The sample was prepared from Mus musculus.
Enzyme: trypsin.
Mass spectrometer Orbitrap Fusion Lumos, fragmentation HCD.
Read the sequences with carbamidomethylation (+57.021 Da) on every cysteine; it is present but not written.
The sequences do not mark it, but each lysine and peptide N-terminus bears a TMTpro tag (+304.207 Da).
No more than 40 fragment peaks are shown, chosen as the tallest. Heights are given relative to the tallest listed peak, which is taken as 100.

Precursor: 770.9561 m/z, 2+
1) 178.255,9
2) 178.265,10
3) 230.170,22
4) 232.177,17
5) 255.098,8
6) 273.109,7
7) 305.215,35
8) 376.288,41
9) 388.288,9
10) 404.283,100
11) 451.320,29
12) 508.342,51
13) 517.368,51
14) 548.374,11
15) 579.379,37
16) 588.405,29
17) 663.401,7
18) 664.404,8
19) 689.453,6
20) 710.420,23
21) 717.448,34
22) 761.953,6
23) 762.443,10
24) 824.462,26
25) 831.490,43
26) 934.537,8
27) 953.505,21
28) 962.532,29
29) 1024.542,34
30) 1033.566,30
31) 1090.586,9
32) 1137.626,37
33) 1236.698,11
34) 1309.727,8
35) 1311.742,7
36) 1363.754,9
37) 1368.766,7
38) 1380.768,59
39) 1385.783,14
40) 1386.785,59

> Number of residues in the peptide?
Residues: 9.

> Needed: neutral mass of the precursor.
The calculation (m/z − 1.00728) × 2 returns 1539.898 Da.

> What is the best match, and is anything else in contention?
1. VIAENMAGK - secure

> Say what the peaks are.
y1 (451.320) | y2 (508.342) | y3 (579.379) | y4 (710.420) | y5 (824.462) | y6 (953.505) | y7 (1024.542) | y8 (1137.626) | b1 (404.283) | b2 (517.368) | b3 (588.405) | b4 (717.448) | b5 (831.490) | b6 (962.532) | b7 (1033.566) | b8 (1090.586) | a1 (376.288) | a4 (689.453) | a6 (934.537) | prec-H2O++ (761.953) | prec-NH3++ (762.443) | cleaved tag (305.215)